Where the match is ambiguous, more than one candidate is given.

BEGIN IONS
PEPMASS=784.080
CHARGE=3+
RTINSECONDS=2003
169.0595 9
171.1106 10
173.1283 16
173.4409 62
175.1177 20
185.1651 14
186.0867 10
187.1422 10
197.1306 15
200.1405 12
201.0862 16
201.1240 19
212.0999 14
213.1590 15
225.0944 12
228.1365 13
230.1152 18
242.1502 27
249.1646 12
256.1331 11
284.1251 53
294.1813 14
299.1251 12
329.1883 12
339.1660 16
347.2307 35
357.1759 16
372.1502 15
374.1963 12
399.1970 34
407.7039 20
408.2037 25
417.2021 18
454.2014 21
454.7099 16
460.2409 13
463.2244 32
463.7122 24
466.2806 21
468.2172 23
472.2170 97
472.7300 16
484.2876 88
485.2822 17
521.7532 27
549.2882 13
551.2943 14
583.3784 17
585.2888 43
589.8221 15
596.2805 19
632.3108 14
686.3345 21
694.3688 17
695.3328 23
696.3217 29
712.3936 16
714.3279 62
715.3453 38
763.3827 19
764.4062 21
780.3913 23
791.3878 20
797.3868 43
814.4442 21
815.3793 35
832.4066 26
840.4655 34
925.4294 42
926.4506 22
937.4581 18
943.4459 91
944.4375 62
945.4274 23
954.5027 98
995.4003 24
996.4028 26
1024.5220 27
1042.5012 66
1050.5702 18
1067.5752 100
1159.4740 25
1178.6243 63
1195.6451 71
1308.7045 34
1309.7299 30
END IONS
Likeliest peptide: (+26)-SDKDLETQVIQLNEQVHSLK
Confidence in the match: 0.85
Could also be: something unlisted (0.15)
PTMs: an acetaldehyde adduct on the N-terminus; Theoretical neutral mass: 2349.2176 Da; Matched intensity: 57%; Backbone bonds with an ion: 12 of 19; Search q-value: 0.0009; Protein's organism: Mus musculus; Precursor neutral mass: 2349.218 Da; Order taken from the database: S1-K3, D4-L5, E14-V16, S18-K20
What each peak is: int. SL-CO at 173.1283, int. VI-CO at 185.1651, int. QV-CO at 200.1405, a2 at 201.0862, int. SL at 201.1240, int. VI at 213.1590, int. QV at 228.1365, int. TQ at 230.1152, int. IQ at 242.1502, a3 at 329.1883, b3-H2O at 339.1660, y3 at 347.2307, b3 at 357.1759, int. NEQ at 372.1502, b4-H2O at 454.2014, b8-H2O 2+ at 463.2244, b8-NH3 2+ at 463.7122, y4-H2O at 466.2806, b8 2+ at 472.2170, y4 at 484.2876, b9 2+ at 521.7532, b5 at 585.2888, y10-NH3 2+ at 589.8221, a6 at 686.3345, b6-H2O at 696.3217, b6 at 714.3279, b7 at 815.3793, y7 at 840.4655, b8-H2O at 925.4294, y8-NH3 at 937.4581, b8 at 943.4459, y8 at 954.5027, b9 at 1042.5012, y9-NH3 at 1050.5702, y9 at 1067.5752, y10-NH3 at 1178.6243, y10 at 1195.6451, y11 at 1308.7045

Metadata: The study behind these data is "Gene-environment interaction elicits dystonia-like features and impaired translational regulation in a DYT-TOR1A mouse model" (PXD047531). The sample was obtained from Mus musculus. Experimental condition: material: cerebral cortex; treatment: naive (no nerve injury); fraction: 5. The proteins were cleaved with trypsin. Instrument: Orbitrap Fusion; fragmentation: HCD.